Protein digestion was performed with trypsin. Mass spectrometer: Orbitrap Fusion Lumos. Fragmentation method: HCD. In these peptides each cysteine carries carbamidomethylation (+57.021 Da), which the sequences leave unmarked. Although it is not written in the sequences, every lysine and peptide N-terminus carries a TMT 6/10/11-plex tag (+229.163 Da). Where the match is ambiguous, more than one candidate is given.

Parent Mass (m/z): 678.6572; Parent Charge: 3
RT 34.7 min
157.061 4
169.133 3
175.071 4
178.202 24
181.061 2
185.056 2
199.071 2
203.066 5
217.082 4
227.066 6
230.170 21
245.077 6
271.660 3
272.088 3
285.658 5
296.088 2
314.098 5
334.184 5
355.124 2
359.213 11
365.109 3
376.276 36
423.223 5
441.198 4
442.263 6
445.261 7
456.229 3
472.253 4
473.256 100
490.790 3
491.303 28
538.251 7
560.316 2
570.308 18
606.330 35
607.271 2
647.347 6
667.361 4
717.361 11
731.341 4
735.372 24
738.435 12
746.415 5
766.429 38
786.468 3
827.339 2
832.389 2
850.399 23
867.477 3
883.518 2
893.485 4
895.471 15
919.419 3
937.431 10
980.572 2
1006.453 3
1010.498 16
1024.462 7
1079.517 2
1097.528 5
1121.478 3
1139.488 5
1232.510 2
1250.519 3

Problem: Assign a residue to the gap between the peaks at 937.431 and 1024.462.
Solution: The residue mass of serine (S) is 87.032, which matches the gap of 87.031.

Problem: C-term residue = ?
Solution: K (lysine).

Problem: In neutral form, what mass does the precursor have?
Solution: M = (m/z − 1.00728) × 3 = 2032.950 Da.

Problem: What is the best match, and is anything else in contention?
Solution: ENPPVEDSSDEDDK 99%

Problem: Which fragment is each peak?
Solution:
| m/z | ion |
|---|---|
| 473.256 | b2 |
| 766.429 | b5 |
| 376.276 | y1 |
| 606.330 | y3 |
| 491.303 | y2 |
| 735.372 | y4 |
| 850.399 | y5 |
| 230.170 | cleaved tag |
| 570.308 | b3 |
| 1010.498 | b7 |
| 895.471 | b6 |
| 738.435 | a5 |
| 717.361 | y4-18 |
| 359.213 | b1 |
| 937.431 | y6 |
| 1024.462 | y7 |
| 538.251 | int PPVED |
| 445.261 | a2 |
| 245.077 | int ED |
| 227.066 | int ED-18 |
| 203.066 | int DS |
| 1139.488 | y8 |
| 1097.528 | b8 |
| 423.223 | int PPVE |
| 157.061 | int SS-18 |
| 217.082 | int ED-28 |
| 175.071 | int SS |
| 667.361 | b4 |
| 441.198 | int PVED |
| 1250.519 | y9-18 |
| 1121.478 | y8-18 |
| 919.419 | y6-18 |
| 867.477 | a6 |
| 456.229 | b2-17 |
| 1006.453 | y7-18 |
| 832.389 | y5-18 |
| 185.056 | int DS-18 |
| 1079.517 | b8-18 |

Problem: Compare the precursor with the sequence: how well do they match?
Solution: A theoretical m/z of 678.6566 puts the error at +0.9 ppm.

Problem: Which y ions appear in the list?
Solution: y1, y2, y3, y4, y5, y6, y7 and y8.

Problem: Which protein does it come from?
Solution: Dolichyl-diphosphooligosaccharide--protein glycosyltransferase subunit STT3B (Stt3b, Q3TDQ1), residues 488 to 501.